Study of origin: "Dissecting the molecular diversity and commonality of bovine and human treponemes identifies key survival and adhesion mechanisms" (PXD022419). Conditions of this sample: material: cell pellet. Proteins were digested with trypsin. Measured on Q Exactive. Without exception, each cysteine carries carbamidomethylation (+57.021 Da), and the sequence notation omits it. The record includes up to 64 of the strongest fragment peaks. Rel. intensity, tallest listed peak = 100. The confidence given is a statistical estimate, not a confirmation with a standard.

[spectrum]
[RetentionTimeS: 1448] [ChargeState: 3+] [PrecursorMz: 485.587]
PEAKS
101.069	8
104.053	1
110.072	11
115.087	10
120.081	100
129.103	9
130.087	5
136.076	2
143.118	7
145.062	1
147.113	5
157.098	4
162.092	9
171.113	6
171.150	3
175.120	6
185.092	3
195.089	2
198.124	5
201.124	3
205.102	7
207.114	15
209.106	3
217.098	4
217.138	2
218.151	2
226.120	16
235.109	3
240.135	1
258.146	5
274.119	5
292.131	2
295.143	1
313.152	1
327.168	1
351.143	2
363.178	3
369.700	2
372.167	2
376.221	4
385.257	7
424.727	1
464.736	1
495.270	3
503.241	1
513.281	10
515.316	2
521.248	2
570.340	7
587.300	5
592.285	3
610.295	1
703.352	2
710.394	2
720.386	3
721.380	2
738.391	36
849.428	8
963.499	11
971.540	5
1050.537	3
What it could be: {"FSGLSPQPQHGTAK": "99%"}
Mods: none | Formula: C64H99N19O20 | Monoisotopic mass: 1453.7314 Da | Protein: Polymorphic outer membrane protein (HMPREF9195_01609, A0AA87NLF8) | Position in protein: 90-103 | Neutral mass: 1453.739 Da
Fragment ions: y1 at 147.113, y2 at 218.151, y4 at 376.221, y5 at 513.281, y7 at 738.391, y7^2+ at 369.700, y9 at 963.499, y10 at 1050.537, b2 at 235.109, b3 at 292.131, y1-18 at 129.103, y1-17 at 130.087, y2-17 at 201.124, y5-18 at 495.270, y7-18 at 720.386, y8-17 at 849.428, y8-18^2+ at 424.727, b2-18 at 217.098, b3-18 at 274.119, b12-18^2+ at 610.295, a2 at 207.114, int. GL-28 at 143.118, int. SG at 145.062, int. SP-28 at 157.098, int. GL at 171.113, int. SP at 185.092, int. HG at 195.089, int. PQ-28 at 198.124, int. PQ at 226.120, int. SGL-18 at 240.135, int. SGL at 258.146, int. SPQ-18 at 295.143, int. SPQ at 313.152, int. PQH at 363.178, int. PQHGT at 521.248, int. PQHGTA at 592.285, imm. H at 110.072, imm. F at 120.081